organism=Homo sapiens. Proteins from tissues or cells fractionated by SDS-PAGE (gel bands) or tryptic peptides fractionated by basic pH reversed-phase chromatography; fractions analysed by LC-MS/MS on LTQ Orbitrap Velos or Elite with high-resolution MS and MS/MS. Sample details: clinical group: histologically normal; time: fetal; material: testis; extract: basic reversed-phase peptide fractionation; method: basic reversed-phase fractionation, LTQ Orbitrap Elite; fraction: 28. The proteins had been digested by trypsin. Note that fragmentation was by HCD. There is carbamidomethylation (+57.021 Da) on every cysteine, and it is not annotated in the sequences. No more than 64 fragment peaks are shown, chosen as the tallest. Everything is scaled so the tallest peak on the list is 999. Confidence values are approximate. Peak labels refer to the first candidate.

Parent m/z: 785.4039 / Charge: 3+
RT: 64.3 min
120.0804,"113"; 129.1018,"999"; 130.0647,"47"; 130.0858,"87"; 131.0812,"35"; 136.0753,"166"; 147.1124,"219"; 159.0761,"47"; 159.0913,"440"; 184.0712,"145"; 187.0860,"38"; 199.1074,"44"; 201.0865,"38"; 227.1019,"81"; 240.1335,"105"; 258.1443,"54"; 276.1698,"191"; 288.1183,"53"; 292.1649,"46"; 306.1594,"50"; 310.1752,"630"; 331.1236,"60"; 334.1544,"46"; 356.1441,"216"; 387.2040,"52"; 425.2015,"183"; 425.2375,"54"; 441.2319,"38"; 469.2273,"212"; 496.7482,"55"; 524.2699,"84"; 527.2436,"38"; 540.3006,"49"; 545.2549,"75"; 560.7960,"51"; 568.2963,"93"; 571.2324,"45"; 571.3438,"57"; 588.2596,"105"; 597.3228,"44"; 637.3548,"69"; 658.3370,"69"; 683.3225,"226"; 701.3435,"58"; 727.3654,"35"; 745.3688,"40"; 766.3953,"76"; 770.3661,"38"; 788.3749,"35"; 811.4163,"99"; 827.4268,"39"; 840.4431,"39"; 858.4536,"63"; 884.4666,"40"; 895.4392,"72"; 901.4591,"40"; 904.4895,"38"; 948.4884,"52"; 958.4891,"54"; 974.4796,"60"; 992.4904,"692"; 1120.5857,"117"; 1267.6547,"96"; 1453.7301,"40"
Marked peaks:
120.0804  Imm-F
129.1018  y1-H2O+
130.0858  y1-NH3+
136.0753  Imm-Y
147.1124  y1+
159.0913  Imm-W
184.0712  b2-H2O+
199.1074  int. PE-CO
201.0865  int. AE
227.1019  int. PE
240.1335  int. EK-H2O
258.1443  int. EK
276.1698  int. FK
292.1649  y2-H2O+
306.1594  int. WF-CO
310.1752  y2+
331.1236  b3+
334.1544  int. WF
356.1441  int. PEE
387.2040  int. SLW
425.2015  y3+
469.2273  int. PEEL
496.7482  y8++
524.2699  y4+
560.7960  y9++
568.2963  int. PEELV
571.2324  b5-NH3+
588.2596  b5+
637.3548  y5+
683.3225  int. PEELVD
701.3435  b6+
727.3654  y11++
766.3953  y6+
770.3661  b7-H2O+
788.3749  b7+
827.4268  y13++
895.4392  y7+
901.4591  b8+
948.4884  y15++
974.4796  y8-H2O+
992.4904  y8+
1120.5857  y9+
1267.6547  y10+
1453.7301  y11+
Candidate: [Carbamyl]-SAEKEISLWFKPEELVDYK - 0.99
PTMs: carbamylation on the N-terminus | Chemical formula: C109H164N24O34 | Calculated monoisotopic mass: 2353.1842 Da | Precursor mass error: +2.4 ppm | From protein: Nucleoside diphosphate kinase B (NME2, P22392) | Position in protein: 125-143 | Species: Homo sapiens | Precursor neutral mass: 2353.190 Da | Order not shown by the fragments: S1-E3